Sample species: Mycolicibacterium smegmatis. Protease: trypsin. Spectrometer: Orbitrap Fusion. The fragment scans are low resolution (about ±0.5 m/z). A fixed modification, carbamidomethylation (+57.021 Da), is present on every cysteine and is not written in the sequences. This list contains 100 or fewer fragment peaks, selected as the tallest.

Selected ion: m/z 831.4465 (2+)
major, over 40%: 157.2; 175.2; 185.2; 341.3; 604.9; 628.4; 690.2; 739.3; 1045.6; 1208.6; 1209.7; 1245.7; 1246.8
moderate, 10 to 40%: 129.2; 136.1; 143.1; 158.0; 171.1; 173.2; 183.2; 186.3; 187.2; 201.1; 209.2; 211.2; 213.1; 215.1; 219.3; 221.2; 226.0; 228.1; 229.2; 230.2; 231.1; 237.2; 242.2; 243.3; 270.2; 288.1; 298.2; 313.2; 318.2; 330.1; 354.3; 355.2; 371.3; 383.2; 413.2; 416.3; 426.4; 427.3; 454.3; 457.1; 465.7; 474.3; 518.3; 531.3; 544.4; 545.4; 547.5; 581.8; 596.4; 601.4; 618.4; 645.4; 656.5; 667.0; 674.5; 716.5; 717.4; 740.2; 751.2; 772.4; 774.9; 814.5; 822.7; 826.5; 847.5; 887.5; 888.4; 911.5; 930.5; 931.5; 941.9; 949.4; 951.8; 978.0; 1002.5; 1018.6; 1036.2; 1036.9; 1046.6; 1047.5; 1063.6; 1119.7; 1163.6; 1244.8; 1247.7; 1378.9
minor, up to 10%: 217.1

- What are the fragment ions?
  175.2: y1, 416.3: y3, 544.4: y4, 601.4: y5, 716.5: y6, 930.5: y8, 1045.6: y9, 1208.6: y10, 604.9: y10++, 1378.9: y12, 690.2: y12++, 739.3: y13++, 774.9: y14++, 185.2: b2, 341.3: b4, 454.3: b5, 847.5: b8, 1246.8: b12, 313.2: a4, 426.4: a5, 157.2: a2 or y1-H2O, 822.7: prec-H2O++, 136.1: immonium Y, 931.5: y8 isotope, 1046.6: y9 isotope, 1209.7: y10 isotope, 1247.7: b12 isotope

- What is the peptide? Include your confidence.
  {"LAVGIYDDVDGKLQR": "99%"}

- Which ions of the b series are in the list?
  b2, b4, b5, b8 and b12.

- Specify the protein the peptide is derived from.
  Aminopeptidase N (MSMEI_4573, I7FI17), residues 491 to 505.

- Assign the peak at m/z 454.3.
  You are looking at b5 at m/z 454.3, which corresponds to the first 5 residues (LAVGI), charge 1+.

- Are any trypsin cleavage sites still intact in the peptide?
  It contains 1, located after K12.